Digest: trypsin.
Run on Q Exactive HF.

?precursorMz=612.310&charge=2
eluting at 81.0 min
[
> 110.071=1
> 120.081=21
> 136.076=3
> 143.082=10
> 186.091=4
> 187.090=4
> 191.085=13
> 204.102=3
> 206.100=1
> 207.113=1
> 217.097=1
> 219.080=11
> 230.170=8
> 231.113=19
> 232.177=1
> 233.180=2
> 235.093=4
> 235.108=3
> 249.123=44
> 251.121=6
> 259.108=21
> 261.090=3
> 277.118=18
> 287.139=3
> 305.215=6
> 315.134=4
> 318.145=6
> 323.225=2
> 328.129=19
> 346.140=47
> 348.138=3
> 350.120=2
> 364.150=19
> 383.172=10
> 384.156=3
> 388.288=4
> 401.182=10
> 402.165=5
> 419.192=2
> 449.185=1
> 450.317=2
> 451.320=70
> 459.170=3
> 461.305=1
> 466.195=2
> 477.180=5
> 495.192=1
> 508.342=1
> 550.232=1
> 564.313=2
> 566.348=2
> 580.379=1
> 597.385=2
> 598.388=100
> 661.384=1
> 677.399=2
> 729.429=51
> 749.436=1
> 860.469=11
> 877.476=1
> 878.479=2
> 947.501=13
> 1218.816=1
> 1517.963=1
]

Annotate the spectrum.
120.081  imm. F
191.085  int. SM-CO
207.113  int. FS-CO
217.097  int. FS-H2O
219.080  int. SM
235.108  int. FS
249.123  a2
259.108  b2-H2O
277.118  b2
305.215  cleaved tag
346.140  b3-H2O
350.120  int. SMM
364.150  b3
451.320  y1
477.180  b4-H2O
495.192  b4
580.379  y2-H2O
598.388  y2
729.429  y3
860.469  y4
947.501  y5

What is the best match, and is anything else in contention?
EFSMMFK(tmtpro), 98%

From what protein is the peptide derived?
Spectrin alpha chain, non-erythrocytic 1 (Sptan1, P16086), residues 2327 to 2333; number of other genes with the same peptide: 2.